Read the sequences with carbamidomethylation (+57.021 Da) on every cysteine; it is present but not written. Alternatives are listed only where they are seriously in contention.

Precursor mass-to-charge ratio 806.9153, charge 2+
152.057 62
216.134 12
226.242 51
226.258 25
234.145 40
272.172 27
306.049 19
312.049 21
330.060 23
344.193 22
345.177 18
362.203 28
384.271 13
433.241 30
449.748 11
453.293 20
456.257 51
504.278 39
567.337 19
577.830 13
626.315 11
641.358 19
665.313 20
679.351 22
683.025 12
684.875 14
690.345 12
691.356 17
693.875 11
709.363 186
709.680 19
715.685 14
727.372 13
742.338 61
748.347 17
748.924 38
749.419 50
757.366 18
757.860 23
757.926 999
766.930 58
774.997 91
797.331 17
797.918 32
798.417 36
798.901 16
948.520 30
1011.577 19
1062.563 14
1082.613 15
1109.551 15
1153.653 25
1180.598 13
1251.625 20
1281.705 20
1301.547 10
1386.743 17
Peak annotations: y_2-H2O at 216.134, y_2 at 234.145, y_3-H2O at 344.193, y_3-NH3 at 345.177, y_3 at 362.203, b_3 at 384.271, y_4 at 433.241, b_8-H3PO4++ at 449.748, b_4-H3PO4 at 453.293, y_5 at 504.278, b_5-H3PO4 at 567.337, b_11++ at 626.315, b_12-H3PO4++ at 641.358, b_5 at 665.313, b_13-H3PO4++ at 684.875, b_12++ at 690.345, p-H3PO4++ at 757.926, y_9 at 948.520, b_9-H3PO4 at 1011.577, y_10 at 1062.563, b_10-H3PO4 at 1082.613, b_9 at 1109.551, b_11-H3PO4 at 1153.653, b_10 at 1180.598, b_11 at 1251.625, b_12-H3PO4 at 1281.705
Best hit: RKVS(ph)NPSFIAAQSK [near certain]
PTMs: phosphorylation on S4
Elemental formula: C67H114N21O23P
Mass error: +1.6 ppm
Measured neutral mass: 1611.816 Da

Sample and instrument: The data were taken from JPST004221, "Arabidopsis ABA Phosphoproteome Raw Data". Sample origin: Arabidopsis thaliana. Proteolysis: trypsin. Spectra were recorded on Q Exactive using HCD fragmentation.